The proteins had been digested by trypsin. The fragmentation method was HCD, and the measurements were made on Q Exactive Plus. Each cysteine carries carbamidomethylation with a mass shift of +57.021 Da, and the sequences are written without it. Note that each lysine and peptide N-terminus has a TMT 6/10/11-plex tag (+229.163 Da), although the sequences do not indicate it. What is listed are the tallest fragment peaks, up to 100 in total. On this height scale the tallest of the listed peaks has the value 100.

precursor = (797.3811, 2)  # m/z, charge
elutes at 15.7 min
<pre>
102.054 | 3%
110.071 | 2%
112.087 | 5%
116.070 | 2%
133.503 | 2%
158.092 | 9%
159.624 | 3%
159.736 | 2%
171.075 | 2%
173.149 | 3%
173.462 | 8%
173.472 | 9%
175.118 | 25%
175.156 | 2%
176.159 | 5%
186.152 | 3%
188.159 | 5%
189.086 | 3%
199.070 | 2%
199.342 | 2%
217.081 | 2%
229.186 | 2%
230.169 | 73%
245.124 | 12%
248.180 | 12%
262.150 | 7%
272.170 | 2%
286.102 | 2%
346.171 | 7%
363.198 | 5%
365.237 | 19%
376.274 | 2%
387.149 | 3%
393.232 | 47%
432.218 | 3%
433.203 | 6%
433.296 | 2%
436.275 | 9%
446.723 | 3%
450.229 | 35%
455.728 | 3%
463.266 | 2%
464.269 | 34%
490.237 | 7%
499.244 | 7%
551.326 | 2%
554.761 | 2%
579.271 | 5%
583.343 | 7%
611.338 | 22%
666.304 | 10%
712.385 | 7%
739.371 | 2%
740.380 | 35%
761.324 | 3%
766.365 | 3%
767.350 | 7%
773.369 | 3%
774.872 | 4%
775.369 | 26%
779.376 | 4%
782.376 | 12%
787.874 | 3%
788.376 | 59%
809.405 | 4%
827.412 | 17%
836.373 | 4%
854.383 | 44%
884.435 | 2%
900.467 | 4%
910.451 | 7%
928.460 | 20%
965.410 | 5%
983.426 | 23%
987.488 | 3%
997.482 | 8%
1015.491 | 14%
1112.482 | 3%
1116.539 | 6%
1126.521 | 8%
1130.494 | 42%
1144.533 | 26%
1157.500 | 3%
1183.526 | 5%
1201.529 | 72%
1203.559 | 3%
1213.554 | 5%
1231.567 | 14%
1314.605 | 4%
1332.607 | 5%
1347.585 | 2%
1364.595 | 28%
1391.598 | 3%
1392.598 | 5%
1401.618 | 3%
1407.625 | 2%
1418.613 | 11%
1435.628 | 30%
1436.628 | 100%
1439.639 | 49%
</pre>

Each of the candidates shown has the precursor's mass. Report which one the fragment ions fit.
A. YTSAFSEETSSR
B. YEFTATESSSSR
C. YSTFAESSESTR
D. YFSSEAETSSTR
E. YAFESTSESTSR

Which one? E, YAFESTSESTSR.

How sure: firm
Marked peaks: 102.054 [E immonium]; 112.087 [R-NH3 immonium]; 158.092 [y1-NH3]; 171.075 [ST-H2O internal]; 175.118 [y1]; 189.086 [ST internal]; 199.070 [ES-H2O internal]; 217.081 [ES internal]; 230.169 [cleaved tag]; 245.124 [y2-NH3]; 262.150 [y2]; 346.171 [y3-NH3]; 363.198 [y3]; 365.237 [a1]; 393.232 [b1]; 432.218 [y4-H2O]; 433.203 [y4-NH3]; 436.275 [a2]; 450.229 [y4]; 464.269 [b2]; 579.271 [y5]; 583.343 [a3]; 611.338 [b3]; 666.304 [y6]; 712.385 [a4]; 740.380 [b4]; 767.350 [y7]; 788.376 [precursor-H2O++]; 809.405 [b5-H2O]; 827.412 [b5]; 836.373 [y8-H2O]; 854.383 [y8]; 900.467 [a6]; 910.451 [b6-H2O]; 928.460 [b6]; 965.410 [y9-H2O]; 983.426 [y9]; 997.482 [b7-H2O]; 1015.491 [b7]; 1112.482 [y10-H2O]; 1116.539 [a8]; 1126.521 [b8-H2O]; 1130.494 [y10]; 1144.533 [b8]; 1183.526 [y11-H2O]; 1201.529 [y11]; 1213.554 [b9-H2O]; 1231.567 [b9]; 1314.605 [b10-H2O]; 1332.607 [b10]